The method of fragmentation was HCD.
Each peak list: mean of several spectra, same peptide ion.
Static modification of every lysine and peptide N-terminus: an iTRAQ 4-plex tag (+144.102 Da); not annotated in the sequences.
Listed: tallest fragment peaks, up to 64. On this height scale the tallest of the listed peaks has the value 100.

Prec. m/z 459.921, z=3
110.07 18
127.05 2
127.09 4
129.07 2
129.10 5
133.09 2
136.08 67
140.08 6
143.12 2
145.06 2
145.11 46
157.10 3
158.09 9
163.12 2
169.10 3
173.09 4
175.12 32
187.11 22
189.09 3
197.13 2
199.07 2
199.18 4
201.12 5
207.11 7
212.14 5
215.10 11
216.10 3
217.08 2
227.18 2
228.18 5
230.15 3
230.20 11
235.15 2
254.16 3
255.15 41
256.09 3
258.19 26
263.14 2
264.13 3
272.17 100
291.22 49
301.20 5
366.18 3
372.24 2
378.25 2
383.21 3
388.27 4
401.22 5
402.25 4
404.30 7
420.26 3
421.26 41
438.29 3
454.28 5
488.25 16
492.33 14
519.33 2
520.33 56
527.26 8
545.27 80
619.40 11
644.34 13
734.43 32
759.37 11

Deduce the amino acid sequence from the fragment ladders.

With m/z 459.921 and charge 3+, the precursor has a neutral mass of 1376.741 Da.

y series, C-terminal end first, starting from the mass of water plus a proton (19.018):
y1 175.12: +156.10 = R
y2 272.17: +97.05 = P
y3 401.22: +129.05 = E
y4 488.25: +87.03 = S
y5 545.27: +57.02 = G
y6 644.34: +99.07 = V
y7 759.37: +115.03 = D
From the last y ion to the intact peptide (MH+): 618.38 = residues left unassigned

We read the b series from the N-terminus, starting from a proton (1.007):
b1 258.19: +257.18 = L/I with the terminal +144.10
b2 421.26: +163.07 = Y
b3 520.33: +99.07 = V
b4 619.40: +99.07 = V
b5 734.43: +115.03 = D

The peptide in the match is IYVVDVGSEPR, at 1376.742 Da by calculation. The mass differences alone cannot distinguish L from I.

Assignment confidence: 99%
Matched peaks:
272.17  y2
545.27  y5
136.08  imm. Y
520.33  b3
145.11  intact tag
421.26  b2
255.15  y2-NH3
734.43  b5
175.12  y1
258.19  b1
187.11  int(VD-CO)
488.25  y4
492.33  a3
644.34  y6
215.10  int(VD)
230.20  a1
759.37  y7
619.40  b4
158.09  y1-NH3
527.26  y5-H2O
129.10  int(VG-CO)
401.22  y3
189.09  int(SE-CO)
264.13  y5-H2O²⁺
157.10  int(VG)
383.21  y3-H2O
254.16  y2-H2O
127.05  int(GS-H2O)
145.06  int(GS)
217.08  int(SE)
235.15  int(YV-CO)
263.14  int(YV)
199.07  int(SE-H2O)